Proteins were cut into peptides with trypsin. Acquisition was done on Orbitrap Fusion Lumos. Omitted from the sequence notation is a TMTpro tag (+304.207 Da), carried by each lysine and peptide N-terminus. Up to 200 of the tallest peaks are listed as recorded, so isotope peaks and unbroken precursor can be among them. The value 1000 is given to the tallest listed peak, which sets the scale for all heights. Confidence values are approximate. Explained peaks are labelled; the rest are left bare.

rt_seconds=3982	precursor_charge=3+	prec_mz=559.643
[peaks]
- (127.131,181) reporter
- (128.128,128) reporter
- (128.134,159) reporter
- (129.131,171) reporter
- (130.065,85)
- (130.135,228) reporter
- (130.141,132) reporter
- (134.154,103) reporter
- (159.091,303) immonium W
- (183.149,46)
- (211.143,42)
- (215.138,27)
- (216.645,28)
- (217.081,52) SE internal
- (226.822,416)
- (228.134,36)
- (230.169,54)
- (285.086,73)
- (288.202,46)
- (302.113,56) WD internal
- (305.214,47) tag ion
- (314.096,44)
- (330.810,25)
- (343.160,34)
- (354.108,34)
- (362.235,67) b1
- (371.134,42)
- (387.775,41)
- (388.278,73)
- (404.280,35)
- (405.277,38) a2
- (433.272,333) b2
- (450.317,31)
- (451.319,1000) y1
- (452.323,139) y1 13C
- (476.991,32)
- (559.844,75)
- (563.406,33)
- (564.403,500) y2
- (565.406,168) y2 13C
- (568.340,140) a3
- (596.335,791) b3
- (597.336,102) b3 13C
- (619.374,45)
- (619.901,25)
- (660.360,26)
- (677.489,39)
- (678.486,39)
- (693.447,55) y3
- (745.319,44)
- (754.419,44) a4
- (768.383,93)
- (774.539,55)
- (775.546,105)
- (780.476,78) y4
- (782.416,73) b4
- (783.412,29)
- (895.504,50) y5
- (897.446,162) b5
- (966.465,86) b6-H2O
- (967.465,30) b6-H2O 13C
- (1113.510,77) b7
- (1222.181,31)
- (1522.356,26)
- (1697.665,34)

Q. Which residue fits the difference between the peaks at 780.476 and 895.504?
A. The peaks are 115.028 apart, matching aspartate (D) with residue mass 115.027.

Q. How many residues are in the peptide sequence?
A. 9 residues.

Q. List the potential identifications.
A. GAYWDSEIK
How sure: confident
Other possibilities: none

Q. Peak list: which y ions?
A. y1, y2, y3, y4 and y5.

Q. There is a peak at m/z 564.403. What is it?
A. The ion y2 gives the peak at m/z 564.403; it corresponds to the last 2 residues (IK), charge 1+.

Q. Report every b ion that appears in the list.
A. b1, b2, b3, b4, b5 and b7.